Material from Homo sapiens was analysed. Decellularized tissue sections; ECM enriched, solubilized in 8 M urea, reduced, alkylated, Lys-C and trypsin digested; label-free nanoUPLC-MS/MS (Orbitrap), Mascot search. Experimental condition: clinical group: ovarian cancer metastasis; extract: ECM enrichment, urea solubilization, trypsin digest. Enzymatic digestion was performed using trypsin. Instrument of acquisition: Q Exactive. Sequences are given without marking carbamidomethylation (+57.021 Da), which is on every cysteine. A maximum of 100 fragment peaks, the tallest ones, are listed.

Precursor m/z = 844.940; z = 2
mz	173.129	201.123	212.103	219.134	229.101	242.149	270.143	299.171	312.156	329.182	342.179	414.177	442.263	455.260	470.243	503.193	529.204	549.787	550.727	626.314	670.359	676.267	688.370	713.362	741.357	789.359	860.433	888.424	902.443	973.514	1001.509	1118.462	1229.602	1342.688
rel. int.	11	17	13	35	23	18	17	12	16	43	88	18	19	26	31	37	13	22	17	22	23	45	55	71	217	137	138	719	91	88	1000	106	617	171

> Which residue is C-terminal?
Valine, symbol V.

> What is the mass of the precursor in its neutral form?
1687.865 Da, found by subtracting 1.00728 from the m/z and multiplying the difference by 2.

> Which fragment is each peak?
y2-H2O at 201.123; y2 at 219.134; PM internal at 229.101; LQ internal at 242.149; y3-H2O at 329.182; FEH internal at 414.177; y4-H2O at 442.263; PMLQ internal at 470.243; DFEH internal at 529.204; b9 2+ at 549.787; y6-H2O at 670.359; y6 at 688.370; a6 at 713.362; b6 at 741.357; a7 at 860.433; b7 at 888.424; a8 at 973.514; b8 at 1001.509; b10 at 1229.602; b11 at 1342.688

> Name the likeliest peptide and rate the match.
VLDFEHFLPMLQTV
Certainty: 99%
Alternatives: none found

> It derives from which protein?
Myosin light polypeptide 6 (MYL6, P60660), residues 64 to 77.

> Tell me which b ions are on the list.
b6, b7, b8, b9, b10 and b11.

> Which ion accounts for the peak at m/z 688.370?
mz=688.370; ion=y6; description=the last 6 residues (PMLQTV), charge 1+

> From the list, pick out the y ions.
y2 and y6.